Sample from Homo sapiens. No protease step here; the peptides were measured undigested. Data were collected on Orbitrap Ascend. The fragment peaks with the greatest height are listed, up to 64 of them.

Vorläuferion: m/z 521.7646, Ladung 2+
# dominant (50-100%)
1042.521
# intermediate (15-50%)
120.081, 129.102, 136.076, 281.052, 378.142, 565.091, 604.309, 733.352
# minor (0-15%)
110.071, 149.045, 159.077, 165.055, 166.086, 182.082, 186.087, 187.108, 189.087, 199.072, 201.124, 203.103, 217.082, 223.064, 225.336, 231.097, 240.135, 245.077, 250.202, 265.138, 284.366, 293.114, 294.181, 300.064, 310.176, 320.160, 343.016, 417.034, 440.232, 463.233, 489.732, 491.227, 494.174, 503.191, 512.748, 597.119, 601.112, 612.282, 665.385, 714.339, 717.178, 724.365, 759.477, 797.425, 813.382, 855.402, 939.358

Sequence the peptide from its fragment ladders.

Precursor (2+) at m/z 521.7646: neutral mass 1041.515 Da.

y ladder (C-terminus first), start = water + proton (19.018):
y1 182.082: +163.064 = Y
y2 310.176: +128.094 = K
y ion 665.385: +355.209 = unidentified residues
Remaining mass between the last y ion and MH+: 377.14 = unidentified residues

b series | from N-terminus | start H+ (1.007):
b ion 378.142: +377.135 = unidentified residues
b ion 491.227: +113.085 = L/I
b ion 604.309: +113.082 = L/I
b ion 733.352: +129.043 = E
(MH+ - H2O) less the final b ion: 291.16 = a gap, perhaps K + Y

Sequence with mass gaps: [377.135]LLEKY. Any L could be I.

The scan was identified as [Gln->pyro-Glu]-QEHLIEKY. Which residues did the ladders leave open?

[Gln->pyro-Glu]-QEH accounts for the 377.135 gap (calc. 377.134).
Peptide mass: 1041.513 Da (calculated).

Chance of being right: 99%
Matched peaks: 182.08 y1, 310.18 y2, 665.39 y5, 378.14 b3, 491.23 b4, 604.31 b5, 733.35 b6, 463.23 a4, 1042.52 precursor, 110.07 immonium H, 136.08 immonium Y